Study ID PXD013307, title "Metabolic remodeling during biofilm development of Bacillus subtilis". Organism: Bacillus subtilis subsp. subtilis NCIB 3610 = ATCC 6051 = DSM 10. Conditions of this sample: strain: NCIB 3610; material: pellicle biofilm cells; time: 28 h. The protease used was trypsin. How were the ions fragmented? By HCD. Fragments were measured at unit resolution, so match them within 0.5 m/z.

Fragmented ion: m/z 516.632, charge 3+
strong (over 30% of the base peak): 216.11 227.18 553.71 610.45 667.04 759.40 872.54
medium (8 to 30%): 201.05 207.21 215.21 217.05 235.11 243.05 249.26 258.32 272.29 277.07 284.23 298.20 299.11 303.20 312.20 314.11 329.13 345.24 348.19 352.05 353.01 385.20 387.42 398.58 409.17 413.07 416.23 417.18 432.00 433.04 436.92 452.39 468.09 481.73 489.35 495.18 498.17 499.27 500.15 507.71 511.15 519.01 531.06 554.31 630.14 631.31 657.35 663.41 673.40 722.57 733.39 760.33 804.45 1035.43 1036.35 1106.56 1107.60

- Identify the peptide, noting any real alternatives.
  SQLLAYLEDVIKR (very high, 99%)

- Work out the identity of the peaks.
  216.11 [b2] | 258.32 [y4++] | 303.20 [y2] | 329.13 [b3] | 416.23 [y3] | 436.92 [y7++] | 553.71 [y9++] | 610.45 [y10++] | 667.04 [y11++] | 759.40 [y6] | 760.33 [y6 13C] | 872.54 [y7] | 1106.56 [y9] | 1107.60 [y9 13C]

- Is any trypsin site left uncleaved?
  The peptide has 1, after K12.

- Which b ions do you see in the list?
  b2 and b3.

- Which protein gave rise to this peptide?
  UTP--glucose-1-phosphate uridylyltransferase YngB (yngB, O31822), residues 278 to 290.

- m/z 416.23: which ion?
  m/z: 416.23 | Ion: y3 | Description: the last 3 residues (IKR), charge 1+